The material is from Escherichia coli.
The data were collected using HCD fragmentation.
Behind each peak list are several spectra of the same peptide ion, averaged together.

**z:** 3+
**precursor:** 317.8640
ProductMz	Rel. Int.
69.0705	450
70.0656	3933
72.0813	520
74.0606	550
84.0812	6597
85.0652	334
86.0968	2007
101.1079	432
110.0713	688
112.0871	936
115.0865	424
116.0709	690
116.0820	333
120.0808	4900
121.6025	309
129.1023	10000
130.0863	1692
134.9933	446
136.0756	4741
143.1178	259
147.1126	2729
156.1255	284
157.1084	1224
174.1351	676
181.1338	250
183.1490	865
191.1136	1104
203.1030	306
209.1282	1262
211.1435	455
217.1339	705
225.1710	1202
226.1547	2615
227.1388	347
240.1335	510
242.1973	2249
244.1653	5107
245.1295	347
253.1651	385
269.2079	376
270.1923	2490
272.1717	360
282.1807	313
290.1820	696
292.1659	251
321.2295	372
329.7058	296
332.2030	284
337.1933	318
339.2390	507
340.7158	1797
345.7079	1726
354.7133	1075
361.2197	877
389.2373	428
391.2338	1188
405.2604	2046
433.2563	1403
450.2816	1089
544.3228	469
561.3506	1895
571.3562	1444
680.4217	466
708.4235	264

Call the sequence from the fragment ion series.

Precursor record: m/z 317.8640 | charge 3+ | neutral mass 950.570 Da.

The y-ion series, read from the C-terminus, with a start of 19.018 (water plus a proton):
y1 147.1126: +128.0948 = K
y2 244.1653: +97.0527 = P
y3 391.2338: +147.0685 = F
From the final y ion to the full peptide (MH+): 560.34 = a gap (residues unknown)

The b series goes from the N-terminus, and its starting value is a proton (1.007):
b2 270.1923: +269.1850 = perhaps L/I + R (order unknown)
b3 433.2563: +163.0640 = Y
b4 561.3506: +128.0943 = K
b5 708.4235: +147.0729 = F
Gap between the last b ion and the whole peptide (MH+, less water): 225.14 = perhaps K + P (order unknown)

These steps get as far as [gap 269.1850]YKFPK, leaving the gaps open.

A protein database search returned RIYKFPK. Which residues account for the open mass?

Gap 269.1850 -> RI (269.185)
Whole peptide: calculated 950.570 Da, measured 950.570.

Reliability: confident, 98%
Assignments: imm(P) at 70.07, y1++ at 74.06, imm(K-NH3) at 84.08, imm(L/I) at 86.10, imm(K) at 101.11, imm(R-NH3) at 112.09, imm(F) at 120.08, y1-H2O at 129.10, y1-NH3 at 130.09, imm(Y) at 136.08, y1 at 147.11, b3++ at 217.13, y2-H2O at 226.15, y2-NH3 at 227.14, a2 at 242.20, y2 at 244.17, internal-FP at 245.13, b2-NH3 at 253.17, b2 at 270.19, b4-H2O++ at 272.17, internal-YK at 292.17, b5-H2O++ at 345.71, b5++ at 354.71, y3 at 391.23, a3 at 405.26, b3 at 433.26, b4-NH3 at 544.32, b4 at 561.35, a5 at 680.42, b5 at 708.42